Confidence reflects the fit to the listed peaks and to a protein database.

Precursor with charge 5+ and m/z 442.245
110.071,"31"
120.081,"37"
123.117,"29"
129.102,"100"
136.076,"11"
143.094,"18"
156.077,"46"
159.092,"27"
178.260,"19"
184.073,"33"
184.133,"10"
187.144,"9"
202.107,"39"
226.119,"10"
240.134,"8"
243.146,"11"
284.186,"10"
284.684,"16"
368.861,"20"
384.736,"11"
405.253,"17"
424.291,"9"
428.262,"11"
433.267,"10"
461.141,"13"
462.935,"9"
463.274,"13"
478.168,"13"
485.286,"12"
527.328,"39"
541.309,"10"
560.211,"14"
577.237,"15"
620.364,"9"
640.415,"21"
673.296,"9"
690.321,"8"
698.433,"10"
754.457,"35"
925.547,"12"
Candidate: ENDHVLLFWKSLALKEKH
P(correct): 0.90
Theoretical neutral mass: 2206.1899 Da
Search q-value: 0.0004
Protein match: Sortilin-related receptor (SORL1, Q92673)
Location: 2035-2052
Order not fixed by the main ion series: E1-L7, S11-L14, K15-K17
Explained peaks:
y1	156.08
y4	541.31
y8	925.55
y8++	463.27
y9++	527.33
y10++	620.36
y11+++	462.94
b4-H2O	478.17
b5-H2O	577.24
b6-H2O	690.32
Imm-H	110.07
Imm-F	120.08
Imm-W	159.09

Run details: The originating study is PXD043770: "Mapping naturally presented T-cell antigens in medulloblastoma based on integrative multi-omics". This one is from Homo sapiens. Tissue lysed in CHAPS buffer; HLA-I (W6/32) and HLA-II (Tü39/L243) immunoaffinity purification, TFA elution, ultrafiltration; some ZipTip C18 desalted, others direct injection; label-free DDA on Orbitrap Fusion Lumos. The sample: material: brain tumor tissue; clinical group: medulloblastoma; extract: HLA class II immunoprecipitation (Tü39 and L243). The peptides went into the measurement without being digested by a protease. Instrument: Orbitrap Fusion Lumos, HCD.